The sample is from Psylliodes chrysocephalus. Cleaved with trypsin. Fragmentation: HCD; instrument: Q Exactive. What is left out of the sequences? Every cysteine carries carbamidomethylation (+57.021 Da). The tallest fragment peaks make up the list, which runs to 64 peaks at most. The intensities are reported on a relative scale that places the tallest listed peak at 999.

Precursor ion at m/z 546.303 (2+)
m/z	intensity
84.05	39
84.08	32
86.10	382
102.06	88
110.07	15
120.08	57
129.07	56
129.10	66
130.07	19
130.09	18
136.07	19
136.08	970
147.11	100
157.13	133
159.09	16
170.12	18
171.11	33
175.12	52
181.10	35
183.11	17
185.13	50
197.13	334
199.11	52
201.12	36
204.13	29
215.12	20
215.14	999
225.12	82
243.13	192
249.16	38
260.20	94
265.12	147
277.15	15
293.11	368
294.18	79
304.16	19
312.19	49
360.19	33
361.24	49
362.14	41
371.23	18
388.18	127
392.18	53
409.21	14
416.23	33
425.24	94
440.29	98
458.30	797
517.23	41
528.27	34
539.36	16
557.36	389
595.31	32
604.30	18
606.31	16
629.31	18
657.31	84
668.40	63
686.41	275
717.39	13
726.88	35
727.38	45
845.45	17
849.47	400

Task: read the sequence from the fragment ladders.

The precursor at m/z 546.303 with charge 2+ has a neutral mass of 1090.591 Da.

y ladder from the C-terminus, baseline water + proton = 19.018:
y1 147.11: +128.09 = K
y2 260.20: +113.09 = L/I
y3 361.24: +101.04 = T
y4 458.30: +97.06 = P
y5 557.36: +99.06 = V
y6 686.41: +129.05 = E
y7 849.47: +163.06 = Y
Delta mass, final y ion to intact peptide (MH+): 242.13 = perhaps E + L/I, or K + N (order unknown)

Reading, N- to C-terminus: [242.13]YEVPTLK (unresolved stretches are given as masses). Any L could be I.

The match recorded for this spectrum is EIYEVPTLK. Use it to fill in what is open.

EI weighs 242.127, for the gap of 242.13.
Whole peptide: calculated 1090.591 Da, measured 1090.591.

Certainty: 0.99
Peak labels: a2 = 215.14 | imm(Y) = 136.08 | y4 = 458.30 | y7 = 849.47 | y5 = 557.36 | imm(L/I) = 86.10 | int(YE) = 293.11 | int(VP) = 197.13 | y6 = 686.41 | b2 = 243.13 | int(YE-CO) = 265.12 | b3-H2O = 388.18 | y1 = 147.11 | y4-H2O = 440.29 | y2 = 260.20 | y7 2+ = 425.24 | a1 = 102.06 | b2-H2O = 225.12 | int(PTL-H2O) = 294.18 | y1-H2O = 129.10 | y6-H2O = 668.40 | int(YEV) = 392.18 | int(PT) = 199.11 | y3 = 361.24 | int(PTL) = 312.19 | b4-H2O = 517.23 | imm(E-H2O) = 84.05 | int(IY-CO) = 249.16 | int(PT-H2O) = 181.10 | y7-H2O 2+ = 416.23 | int(PT-CO) = 171.11 | imm(K-NH3) = 84.08 | y1-NH3 = 130.09 | y5-H2O = 539.36 | int(IY) = 277.15